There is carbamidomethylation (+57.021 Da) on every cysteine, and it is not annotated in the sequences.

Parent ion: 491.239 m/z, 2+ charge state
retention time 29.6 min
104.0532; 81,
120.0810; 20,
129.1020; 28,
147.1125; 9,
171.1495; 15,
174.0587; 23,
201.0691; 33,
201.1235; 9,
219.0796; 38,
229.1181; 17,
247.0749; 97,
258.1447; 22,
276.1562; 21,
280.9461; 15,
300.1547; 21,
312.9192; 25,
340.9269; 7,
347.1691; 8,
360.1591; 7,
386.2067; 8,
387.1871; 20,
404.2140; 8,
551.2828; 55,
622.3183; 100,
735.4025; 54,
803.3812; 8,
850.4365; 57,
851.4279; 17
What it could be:
  MDIAFQEK - high
Modified residues: none; Intensity explained: 82%; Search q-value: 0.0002; Precursor neutral mass: 980.463 Da
Peaks accounted for:
y1 147.1125
y2 276.1562
y3 404.2140
y4 551.2828
y5 622.3183
y6 735.4025
y7 850.4365
b2 247.0749
b3 360.1591
y1-H2O 129.1020
y2-H2O 258.1447
y3-H2O 386.2067
y3-NH3 387.1871
a2 219.0796
int. DI-CO 201.1235
int. DI 229.1181
int. DIA 300.1547
int. AFQ 347.1691
imm(M) 104.0532
imm(F) 120.0810

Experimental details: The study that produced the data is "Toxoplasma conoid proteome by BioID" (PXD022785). The sample material stems from Toxoplasma gondii RH. Conditions of this sample: strain: RH Δku80 TATi; material: tachyzoites; treatment: biotin; dose: 150 µM; time: 24 h; medium: ED1 medium in human foreskin fibroblasts; extract: streptavidin pulldown. Peptides were produced with trypsin as the protease. The measurements were made on Q Exactive.